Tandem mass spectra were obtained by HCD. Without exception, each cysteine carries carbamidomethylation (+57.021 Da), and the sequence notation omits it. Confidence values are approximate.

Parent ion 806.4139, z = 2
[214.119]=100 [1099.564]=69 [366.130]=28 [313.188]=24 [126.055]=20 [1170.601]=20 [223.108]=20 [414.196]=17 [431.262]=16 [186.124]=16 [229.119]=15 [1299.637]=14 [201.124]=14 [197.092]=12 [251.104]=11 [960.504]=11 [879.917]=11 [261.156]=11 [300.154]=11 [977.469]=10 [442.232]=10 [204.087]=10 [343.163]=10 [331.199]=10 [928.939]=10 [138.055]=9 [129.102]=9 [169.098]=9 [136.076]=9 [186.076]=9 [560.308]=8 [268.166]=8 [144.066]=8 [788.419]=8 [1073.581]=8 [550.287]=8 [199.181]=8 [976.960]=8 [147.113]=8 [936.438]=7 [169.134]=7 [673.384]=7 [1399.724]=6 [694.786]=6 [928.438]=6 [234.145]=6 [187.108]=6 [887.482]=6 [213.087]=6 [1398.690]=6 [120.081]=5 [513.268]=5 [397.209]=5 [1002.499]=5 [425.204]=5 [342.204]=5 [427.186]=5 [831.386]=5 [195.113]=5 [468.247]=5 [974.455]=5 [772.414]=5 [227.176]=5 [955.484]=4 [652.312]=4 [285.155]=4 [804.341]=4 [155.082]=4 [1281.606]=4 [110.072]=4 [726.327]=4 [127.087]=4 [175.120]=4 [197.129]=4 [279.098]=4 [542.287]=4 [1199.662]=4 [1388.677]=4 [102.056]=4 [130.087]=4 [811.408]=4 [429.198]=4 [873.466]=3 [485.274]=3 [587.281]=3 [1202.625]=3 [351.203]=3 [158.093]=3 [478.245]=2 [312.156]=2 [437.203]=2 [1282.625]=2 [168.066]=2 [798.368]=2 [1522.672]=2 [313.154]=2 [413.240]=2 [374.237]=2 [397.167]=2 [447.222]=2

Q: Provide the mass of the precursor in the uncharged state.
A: 1610.813 Da, which is the difference m/z − 1.00728 multiplied by 2.

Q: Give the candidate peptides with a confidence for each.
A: VNVEAPDVN[Deamidated]LEGLGGK (firm, 99%)

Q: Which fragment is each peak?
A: 102.056 immonium E, 129.102 y1-H2O, 130.087 y1-NH3, 147.113 y1, 169.098 AP internal, 186.124 a2, 187.108 y2-NH3, 197.092 b2-NH3, 201.124 VE-CO internal, 213.087 PD internal, 214.119 b2, 229.119 VE internal, 261.156 y3, 285.155 GLGG internal, 300.154 VEA internal, 312.156 PDV internal, 313.188 b3, 343.163 NVE internal, 374.237 y4, 397.209 VEAP internal, 413.240 LEGL internal, 414.196 NVEA internal, 425.204 b4-NH3, 427.186 PDVN[Deamidated] internal, 431.262 y5, 442.232 b4, 485.274 a5, 513.268 b5, 542.287 y6-H2O, 550.287 y11^2, 560.308 y6, 673.384 y7, 788.419 y8, 887.482 y9, 1002.499 y10, 1099.564 y11, 1170.601 y12, 1282.625 y13-NH3, 1299.637 y13

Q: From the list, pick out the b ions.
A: b2, b3, b4 and b5.

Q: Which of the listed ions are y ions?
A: y1, y3, y4, y5, y6, y7, y8, y9, y10, y11, y12 and y13.